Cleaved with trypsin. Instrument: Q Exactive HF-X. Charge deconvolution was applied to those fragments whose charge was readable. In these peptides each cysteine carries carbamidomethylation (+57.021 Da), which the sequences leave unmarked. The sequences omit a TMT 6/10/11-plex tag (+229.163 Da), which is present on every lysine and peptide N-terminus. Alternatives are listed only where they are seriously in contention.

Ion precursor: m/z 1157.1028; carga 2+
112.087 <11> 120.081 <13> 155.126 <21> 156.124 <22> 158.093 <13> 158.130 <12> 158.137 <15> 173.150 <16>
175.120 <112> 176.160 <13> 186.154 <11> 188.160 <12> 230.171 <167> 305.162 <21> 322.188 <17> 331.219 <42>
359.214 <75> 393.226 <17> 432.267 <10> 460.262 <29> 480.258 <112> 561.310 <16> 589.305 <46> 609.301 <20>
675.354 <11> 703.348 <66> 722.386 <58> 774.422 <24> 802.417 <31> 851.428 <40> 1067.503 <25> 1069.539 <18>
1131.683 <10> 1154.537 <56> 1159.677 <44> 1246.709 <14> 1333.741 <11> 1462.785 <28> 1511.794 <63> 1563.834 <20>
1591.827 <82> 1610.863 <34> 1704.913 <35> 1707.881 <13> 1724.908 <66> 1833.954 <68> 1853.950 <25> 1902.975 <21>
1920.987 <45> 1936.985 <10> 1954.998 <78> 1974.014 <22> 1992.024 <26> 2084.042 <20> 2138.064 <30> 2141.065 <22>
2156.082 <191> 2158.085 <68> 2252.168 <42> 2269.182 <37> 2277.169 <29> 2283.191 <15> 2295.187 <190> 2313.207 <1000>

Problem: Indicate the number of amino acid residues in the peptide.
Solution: Its length is 16 residues.

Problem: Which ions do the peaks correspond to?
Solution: {"y(1)": 175.120, "y(2)": 322.188, "y(3)": 393.226, "y(4)": 480.258, "y(5)": 609.301, "y(6)": 722.386, "y(7)": 851.428, "y(9)": 1067.503, "y(10)": 1154.537, "y(11)": 1511.794, "y(12)": 1610.863, "y(13)": 1724.908, "y(14)": 1853.950, "y(15)": 1954.998, "b(1)": 359.214, "b(2)": 460.262, "b(3)": 589.305, "b(4)": 703.348, "b(5)": 802.417, "b(6)": 1159.677, "b(7)": 1246.709, "b(8)": 1333.741, "b(9)": 1462.785, "b(10)": 1591.827, "b(11)": 1704.913, "b(12)": 1833.954, "b(13)": 1920.987, "b(14)": 1992.024, "y(1)-NH3": 158.093, "y(2)-NH3": 305.162, "y(13)-NH3": 1707.881, "y(15)-H2O": 1936.985, "b(13)-H2O": 1902.975, "b(14)-H2O": 1974.014, "a(1)": 331.219, "a(2)": 432.267, "a(3)": 561.310, "a(4)": 675.354, "a(5)": 774.422, "a(6)": 1131.683, "a(10)": 1563.834, "precursor": 2313.207, "R-NH3 immonium": 112.087, "F immonium": 120.081, "whole tag": 230.171}

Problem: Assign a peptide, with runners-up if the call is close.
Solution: ETENVKSSEEIESAFR - near certain, 99%